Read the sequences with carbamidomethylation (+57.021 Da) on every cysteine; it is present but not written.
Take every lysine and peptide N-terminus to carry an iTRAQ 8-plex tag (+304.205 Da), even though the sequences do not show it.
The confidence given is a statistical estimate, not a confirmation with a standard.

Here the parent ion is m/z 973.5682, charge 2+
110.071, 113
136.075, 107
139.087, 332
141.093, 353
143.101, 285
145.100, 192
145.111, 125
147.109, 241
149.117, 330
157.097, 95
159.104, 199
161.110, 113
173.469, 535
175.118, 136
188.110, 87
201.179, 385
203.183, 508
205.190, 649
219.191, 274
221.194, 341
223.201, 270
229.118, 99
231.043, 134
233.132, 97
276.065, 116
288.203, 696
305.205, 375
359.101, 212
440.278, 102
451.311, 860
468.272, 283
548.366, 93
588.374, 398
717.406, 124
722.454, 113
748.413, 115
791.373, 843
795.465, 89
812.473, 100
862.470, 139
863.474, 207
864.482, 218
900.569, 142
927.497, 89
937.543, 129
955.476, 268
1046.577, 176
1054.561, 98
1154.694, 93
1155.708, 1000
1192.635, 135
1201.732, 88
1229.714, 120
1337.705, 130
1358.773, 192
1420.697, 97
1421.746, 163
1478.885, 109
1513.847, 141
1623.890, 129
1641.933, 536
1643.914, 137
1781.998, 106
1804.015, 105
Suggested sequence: YKTEVEHK
Est. probability: 99%
PTMs: only the fixed ones | Elemental formula: C67[13C]21H144N21[15N]3O24 | Calculated mass: 1945.1401 Da | Precursor error: -9.4 ppm
Matched peaks: immonium H (110.071) | immonium Y (136.075) | a1 (440.278) | y1 (451.311) | b1 (468.272) | y2 (588.374) | y3 (717.406) | b7 2+ (748.413) | b2 (900.569) | y5-H2O (927.497) | y6 (1046.577) | a5 (1201.732) | b5 (1229.714) | b6 (1358.773) | y7 (1478.885)

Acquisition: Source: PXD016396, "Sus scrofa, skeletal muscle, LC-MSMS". Biological source: Sus scrofa domesticus. Experimental condition: run type: fraction series; strain: Duroc x Landrace x Large White crossbred; material: longissimus dorsi skeletal muscle; multiplexed diets: control (1.31% lysine), lysine deficiency (0.83% lysine), lysine rescue, pooled reference; fraction: 8. Enzyme: trypsin. Instrument: Orbitrap Fusion (fragmentation by HCD).